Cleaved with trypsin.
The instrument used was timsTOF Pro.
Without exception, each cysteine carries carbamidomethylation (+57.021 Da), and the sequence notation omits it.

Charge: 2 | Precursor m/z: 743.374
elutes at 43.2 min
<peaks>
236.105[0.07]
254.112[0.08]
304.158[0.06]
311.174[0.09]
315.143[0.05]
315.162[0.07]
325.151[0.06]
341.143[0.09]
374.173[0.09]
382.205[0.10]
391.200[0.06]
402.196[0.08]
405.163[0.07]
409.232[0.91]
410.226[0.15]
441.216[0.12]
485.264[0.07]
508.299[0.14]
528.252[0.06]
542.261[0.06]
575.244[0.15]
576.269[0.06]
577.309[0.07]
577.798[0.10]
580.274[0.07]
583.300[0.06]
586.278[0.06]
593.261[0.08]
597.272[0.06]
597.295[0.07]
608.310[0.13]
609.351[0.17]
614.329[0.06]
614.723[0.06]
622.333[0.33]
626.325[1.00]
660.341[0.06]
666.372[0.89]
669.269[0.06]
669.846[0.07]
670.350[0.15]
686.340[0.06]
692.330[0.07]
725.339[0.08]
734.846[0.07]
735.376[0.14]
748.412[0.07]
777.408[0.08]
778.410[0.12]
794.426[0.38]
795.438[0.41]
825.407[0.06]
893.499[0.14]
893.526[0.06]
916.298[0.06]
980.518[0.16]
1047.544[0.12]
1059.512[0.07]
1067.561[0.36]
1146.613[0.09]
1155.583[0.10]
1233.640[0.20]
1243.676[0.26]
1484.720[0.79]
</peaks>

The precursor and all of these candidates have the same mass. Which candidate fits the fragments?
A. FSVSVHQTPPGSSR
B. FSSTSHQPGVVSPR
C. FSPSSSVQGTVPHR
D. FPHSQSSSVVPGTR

Candidate C, FSPSSSVQGTVPHR. Ion types: b and y; matched: 2 for A, 2 for B, 13 for C and 2 for D.

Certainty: high, 99%
Labelled peaks: 409.232 = y3, 508.299 = y4, 609.351 = y5, 666.372 = y6, 794.426 = y7, 893.499 = y8, 980.518 = y9, 1067.561 = y10, 577.798 = y11²⁺, 626.325 = y12²⁺, 669.846 = y13²⁺, 593.261 = b6, 692.330 = b7, 777.408 = y7-NH3, 1233.640 = y12-H2O, 575.244 = b6-H2O, 1059.512 = b11-H2O, 402.196 = int. SSVQ